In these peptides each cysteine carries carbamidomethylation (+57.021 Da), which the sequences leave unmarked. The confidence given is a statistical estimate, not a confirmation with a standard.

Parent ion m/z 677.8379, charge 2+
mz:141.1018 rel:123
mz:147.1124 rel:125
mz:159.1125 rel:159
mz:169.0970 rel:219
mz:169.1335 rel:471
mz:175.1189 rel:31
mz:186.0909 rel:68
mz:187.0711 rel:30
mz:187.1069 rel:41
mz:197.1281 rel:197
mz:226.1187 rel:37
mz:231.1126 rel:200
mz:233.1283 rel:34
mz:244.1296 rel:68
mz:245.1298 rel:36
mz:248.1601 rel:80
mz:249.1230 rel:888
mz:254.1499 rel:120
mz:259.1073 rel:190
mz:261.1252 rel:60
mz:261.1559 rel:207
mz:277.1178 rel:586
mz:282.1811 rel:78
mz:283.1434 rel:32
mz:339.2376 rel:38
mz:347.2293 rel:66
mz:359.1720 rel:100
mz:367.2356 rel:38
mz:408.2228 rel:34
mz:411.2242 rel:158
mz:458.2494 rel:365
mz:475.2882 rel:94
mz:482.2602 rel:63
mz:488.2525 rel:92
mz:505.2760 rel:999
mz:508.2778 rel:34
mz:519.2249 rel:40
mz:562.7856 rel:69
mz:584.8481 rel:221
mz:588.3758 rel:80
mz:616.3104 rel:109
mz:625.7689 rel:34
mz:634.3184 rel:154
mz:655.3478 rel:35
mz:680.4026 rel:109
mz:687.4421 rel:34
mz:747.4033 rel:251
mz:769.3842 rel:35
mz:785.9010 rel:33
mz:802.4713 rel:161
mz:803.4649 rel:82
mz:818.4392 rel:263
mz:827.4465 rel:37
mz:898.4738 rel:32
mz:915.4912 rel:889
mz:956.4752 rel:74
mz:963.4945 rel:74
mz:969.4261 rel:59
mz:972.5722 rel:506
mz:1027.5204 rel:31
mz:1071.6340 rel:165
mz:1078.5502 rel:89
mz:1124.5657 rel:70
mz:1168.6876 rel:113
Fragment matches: 147.1124 y1+, 261.1559 y2+, 408.2228 y3+, 505.2760 y4+, 634.3184 y5+, 747.4033 y6+, 818.4392 y7+, 915.4912 y8+, 458.2494 y8++, 1078.5502 y9+, 277.1178 b2+, 244.1296 y2-NH3+, 488.2525 y4-NH3+, 616.3104 y5-H2O+, 898.4738 y8-NH3+, 259.1073 b2-H2O+, 519.2249 b4-H2O+, 249.1230 a2+, 141.1018 internal PA-CO, 169.0970 internal PA, 233.1283 internal YP-CO, 245.1298 internal PF, 261.1252 internal YP, 282.1811 internal PAL, 359.1720 internal PFN, 411.2242 internal PALE, 508.2778 internal PALEP, 655.3478 internal PALEPF
Peptide: EFYPALEPFNK
Assignment confidence: 99%
Modified residues: none; Calculated mass: 1353.6605 Da; Bonds covered: 9 of 10; Source protein: Proline iminopeptidase (B9G79_02100, A0A1Z3N4P4); Observed mass: 1353.661 Da
Looks chimeric with: SVPVGLDVLQVTK, 2+, precursor 677.90. Ions: 187.1069 b2+, 248.1601 y2+, 347.2293 y3+, 475.2882 y4+, 687.4421 y6+, 972.5722 y9+, 1071.6340 y10+, 1168.6876 y11+

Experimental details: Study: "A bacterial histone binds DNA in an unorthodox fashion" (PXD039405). Sample details: organism: Bdellovibrio bacteriovorus; material: cells; extract: whole cell extract; method: Q Exactive, HCD, 120 min gradient. The digest was prepared with trypsin. Dissociation method: HCD.